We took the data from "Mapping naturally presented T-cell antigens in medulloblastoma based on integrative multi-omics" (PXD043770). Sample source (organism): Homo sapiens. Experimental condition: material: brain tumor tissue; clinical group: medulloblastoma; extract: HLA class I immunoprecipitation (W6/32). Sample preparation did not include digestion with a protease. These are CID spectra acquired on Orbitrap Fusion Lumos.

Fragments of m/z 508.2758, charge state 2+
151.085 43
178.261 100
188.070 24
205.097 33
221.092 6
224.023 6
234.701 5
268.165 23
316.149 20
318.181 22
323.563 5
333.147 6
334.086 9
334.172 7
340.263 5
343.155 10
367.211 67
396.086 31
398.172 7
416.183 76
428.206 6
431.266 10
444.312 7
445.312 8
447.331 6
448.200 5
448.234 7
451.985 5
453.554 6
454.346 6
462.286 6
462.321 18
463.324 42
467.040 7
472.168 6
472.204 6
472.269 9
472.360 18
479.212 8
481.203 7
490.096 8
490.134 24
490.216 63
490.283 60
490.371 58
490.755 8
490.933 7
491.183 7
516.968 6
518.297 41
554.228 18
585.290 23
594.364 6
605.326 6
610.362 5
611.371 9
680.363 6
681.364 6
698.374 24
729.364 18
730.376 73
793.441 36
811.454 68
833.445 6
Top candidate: VSVPDSLLW
Confidence: firm
Modifications: none; Elemental formula: C48H74N10O14; Theoretical neutral mass: 1014.5386 Da; Precursor error: -1.5 ppm; Order taken from the database: V1-V3, P4-D5
Marked peaks: y1 (205.097) | y2 (318.181) | y3 (431.266) | y4 (518.297) | y6 (730.376) | b6 (585.290) | b7 (698.374) | b8 (811.454) | b3-H2O (268.165) | b7-H2O (680.363) | b8-H2O (793.441) | internal-DSL (316.149)